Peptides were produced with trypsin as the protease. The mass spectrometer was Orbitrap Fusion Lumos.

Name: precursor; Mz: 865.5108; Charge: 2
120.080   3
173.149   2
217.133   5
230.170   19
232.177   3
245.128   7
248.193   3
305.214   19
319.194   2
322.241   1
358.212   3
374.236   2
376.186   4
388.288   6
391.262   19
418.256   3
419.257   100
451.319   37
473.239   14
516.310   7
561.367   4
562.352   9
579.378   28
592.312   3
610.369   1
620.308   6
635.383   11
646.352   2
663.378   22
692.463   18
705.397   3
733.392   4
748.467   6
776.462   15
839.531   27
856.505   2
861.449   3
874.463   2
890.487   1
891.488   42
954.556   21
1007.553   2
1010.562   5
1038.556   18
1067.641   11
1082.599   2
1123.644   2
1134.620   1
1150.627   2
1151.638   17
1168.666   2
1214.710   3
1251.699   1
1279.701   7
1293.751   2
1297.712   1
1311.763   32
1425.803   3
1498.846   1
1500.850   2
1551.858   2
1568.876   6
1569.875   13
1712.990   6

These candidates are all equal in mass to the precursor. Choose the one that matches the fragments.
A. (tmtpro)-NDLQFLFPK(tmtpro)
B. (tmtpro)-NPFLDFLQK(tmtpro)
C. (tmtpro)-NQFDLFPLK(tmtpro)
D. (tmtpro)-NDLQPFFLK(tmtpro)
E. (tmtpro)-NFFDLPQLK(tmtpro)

Answer: B
Looking at matched b and y ions, we get 4 for A, 16 for B, 4 for C, 4 for D and 6 for E.

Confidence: almost certain, 99%
Ions assigned:
ion	m/z
immonium F	120.080
int(PF-CO)	217.133
int(PF)	245.128
intact tag	305.214
int(PFL)	358.212
int(FLD)	376.186
a1	391.262
b1	419.257
y1	451.319
int(PFLD)	473.239
b2	516.310
y2-H2O	561.367
y2-NH3	562.352
y2	579.378
int(PFLDF)	620.308
a3	635.383
b3-NH3	646.352
b3	663.378
y3	692.463
int(PFLDFL)	733.392
a4	748.467
b4	776.462
y4	839.531
precursor-H2O^2+	856.505
b5-NH3	874.463
b5	891.488
y5	954.556
a6	1010.562
b6	1038.556
y6	1067.641
a7	1123.644
b7-NH3	1134.620
b7	1151.638
y7	1214.710
a8	1251.699
b8	1279.701
y8-H2O	1293.751
y8	1311.763